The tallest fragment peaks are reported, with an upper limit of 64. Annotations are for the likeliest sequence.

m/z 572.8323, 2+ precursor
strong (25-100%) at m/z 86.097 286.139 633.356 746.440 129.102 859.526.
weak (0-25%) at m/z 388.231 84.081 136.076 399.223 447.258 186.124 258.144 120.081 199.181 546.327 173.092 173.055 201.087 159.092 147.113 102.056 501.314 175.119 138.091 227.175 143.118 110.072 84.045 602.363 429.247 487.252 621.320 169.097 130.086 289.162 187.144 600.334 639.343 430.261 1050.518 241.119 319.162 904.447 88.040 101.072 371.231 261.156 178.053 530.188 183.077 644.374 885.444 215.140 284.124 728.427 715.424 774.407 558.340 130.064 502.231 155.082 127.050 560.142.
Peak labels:
* 147.113 = y1
* 319.162 = y2
* 447.258 = y3
* 546.327 = y4
* 633.356 = y5
* 746.440 = y6
* 859.526 = y7
* 430.261 = y7 2+
* 173.055 = b2
* 286.139 = b3
* 399.223 = b4
* 129.102 = y1-H2O
* 130.086 = y1-NH3
* 429.247 = y3-H2O
* 728.427 = y6-H2O
* 88.040 = a1
* 258.144 = a3
* 371.231 = a4
* 199.181 = int LL-CO
* 227.175 = int LL
* 487.252 = int SVKD[+57.0215]
* 84.081 = Imm-K-NH3
* 86.097 = Imm-L/I
Call: DGLLISVKD[+57.0215]K
Estimated confidence: 0.70
Neutral mass: 1143.650 Da

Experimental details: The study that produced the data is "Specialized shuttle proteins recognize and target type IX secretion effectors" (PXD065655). Source species: Flavobacterium johnsoniae. Conditions of this sample: strain: CJ1827 (streptomycin-resistant derivative of ATCC 17061); material: cell lysate; medium: Casitone Yeast Extract (CYE); extract: anti-GFP co-immunoprecipitation after DSSO cross-linking. Proteins were digested with trypsin. The instrument used was Q Exactive Plus. Note that fragments of known charge are reported as if singly charged.